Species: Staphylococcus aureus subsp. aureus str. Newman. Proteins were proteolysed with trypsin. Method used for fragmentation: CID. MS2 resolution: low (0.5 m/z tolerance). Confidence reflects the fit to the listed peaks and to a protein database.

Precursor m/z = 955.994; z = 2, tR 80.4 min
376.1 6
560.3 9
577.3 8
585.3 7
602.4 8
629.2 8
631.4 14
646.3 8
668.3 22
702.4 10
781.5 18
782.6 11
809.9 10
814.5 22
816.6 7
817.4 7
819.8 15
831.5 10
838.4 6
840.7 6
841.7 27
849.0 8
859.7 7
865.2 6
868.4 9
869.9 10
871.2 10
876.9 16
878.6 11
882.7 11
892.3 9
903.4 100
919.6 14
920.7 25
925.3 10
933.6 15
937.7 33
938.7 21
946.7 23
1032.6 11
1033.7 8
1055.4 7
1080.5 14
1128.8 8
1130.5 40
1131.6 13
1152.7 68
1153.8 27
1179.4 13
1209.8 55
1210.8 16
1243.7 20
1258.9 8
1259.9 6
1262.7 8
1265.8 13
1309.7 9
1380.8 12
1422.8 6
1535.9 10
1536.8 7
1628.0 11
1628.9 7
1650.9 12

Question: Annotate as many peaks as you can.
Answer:
376.1  y4
560.3  y6
631.4  y7
831.5  y9
1130.5  y13
1243.7  y14
1380.8  y15
1628.0  y17
871.2  y18(2+)
668.3  b5
781.5  b6
838.4  b7
1080.5  b10
1422.8  b14
1535.9  b15
1650.9  b16
1055.4  y12-18
1262.7  b12-18
814.5  y17(2+) or y9-17
782.6  b6 iso1
1131.6  y13 iso1
1536.8  b15 iso1
1628.9  y17 iso1

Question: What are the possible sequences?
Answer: [+57.0215]-IISC[+57.0215]HIGNGASIAAIDGGK (prob. 0.85)

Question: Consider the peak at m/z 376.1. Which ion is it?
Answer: The m/z 376.1 peak is y4, meaning the last 4 residues (DGGK), charge 1+.

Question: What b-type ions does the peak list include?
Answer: b5, b6, b7, b10, b14, b15 and b16.

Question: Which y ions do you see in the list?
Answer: y4, y6, y7, y9, y13, y14, y15, y17 and y18.

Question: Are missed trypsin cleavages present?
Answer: Missed sites: 0.